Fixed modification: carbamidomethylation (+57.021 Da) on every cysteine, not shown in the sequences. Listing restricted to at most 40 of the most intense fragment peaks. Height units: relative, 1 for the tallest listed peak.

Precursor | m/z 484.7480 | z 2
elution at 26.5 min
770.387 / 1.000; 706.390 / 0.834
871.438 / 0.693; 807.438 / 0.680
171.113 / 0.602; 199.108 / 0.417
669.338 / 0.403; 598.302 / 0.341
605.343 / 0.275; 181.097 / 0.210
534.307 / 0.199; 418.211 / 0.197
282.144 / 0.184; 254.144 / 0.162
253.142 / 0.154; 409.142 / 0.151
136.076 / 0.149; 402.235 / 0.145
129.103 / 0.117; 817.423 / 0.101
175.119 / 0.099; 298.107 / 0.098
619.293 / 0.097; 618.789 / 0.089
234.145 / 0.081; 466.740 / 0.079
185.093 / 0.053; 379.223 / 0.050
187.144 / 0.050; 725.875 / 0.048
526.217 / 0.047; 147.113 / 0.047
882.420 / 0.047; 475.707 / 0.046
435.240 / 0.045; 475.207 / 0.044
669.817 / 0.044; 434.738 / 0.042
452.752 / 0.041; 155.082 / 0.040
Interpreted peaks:
770.387  y6
706.390  y6-CH4SO
871.438  y7
807.438  y7-CH4SO
171.113  a2
199.108  b2
669.338  y5
598.302  y4
605.343  y5-CH4SO
181.097  b2-H2O
534.307  y4-CH4SO
418.211  y3-NH3
282.144  b3-H2O
136.076  imm Y
175.119  y1
435.240  y3
452.752  precursor-CH4SO²⁺
Top hit: PTTAYM[+15.9949]LR
Confidence: confident
Precursor mass error: +1.8 ppm
Bonds covered: 6 of 7
Precursor neutral mass: 967.481 Da
Stretches of unproven order: M6-L7

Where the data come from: The biological source of the sample is Homo sapiens. Fragmentation used: HCD.